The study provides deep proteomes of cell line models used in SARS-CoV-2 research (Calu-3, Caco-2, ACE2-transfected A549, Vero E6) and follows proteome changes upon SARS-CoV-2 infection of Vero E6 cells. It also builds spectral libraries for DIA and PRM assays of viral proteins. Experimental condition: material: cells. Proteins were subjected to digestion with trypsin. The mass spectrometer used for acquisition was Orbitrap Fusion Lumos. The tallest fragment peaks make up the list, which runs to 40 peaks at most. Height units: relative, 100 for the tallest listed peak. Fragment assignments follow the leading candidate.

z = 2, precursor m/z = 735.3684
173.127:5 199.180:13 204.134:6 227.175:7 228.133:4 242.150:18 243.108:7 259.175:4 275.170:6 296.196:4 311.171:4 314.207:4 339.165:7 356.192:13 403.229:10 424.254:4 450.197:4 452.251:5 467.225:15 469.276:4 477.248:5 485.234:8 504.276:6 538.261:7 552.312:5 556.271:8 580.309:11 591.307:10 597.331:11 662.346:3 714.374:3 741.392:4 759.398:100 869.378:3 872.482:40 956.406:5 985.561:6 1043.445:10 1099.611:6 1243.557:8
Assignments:
y4	477.248
y7	869.378
y8	956.406
y9	1043.445
y11	1243.557
b2	227.175
b3	314.207
b3-H2O	296.196
a2	199.180
Putative IDs:
  LLSLSSNYDAQMK, probability 45%
  LLSISSNYDAQMK, probability 45%
These differ only by I and L, which have the same mass.
Precursor neutral mass: 1468.722 Da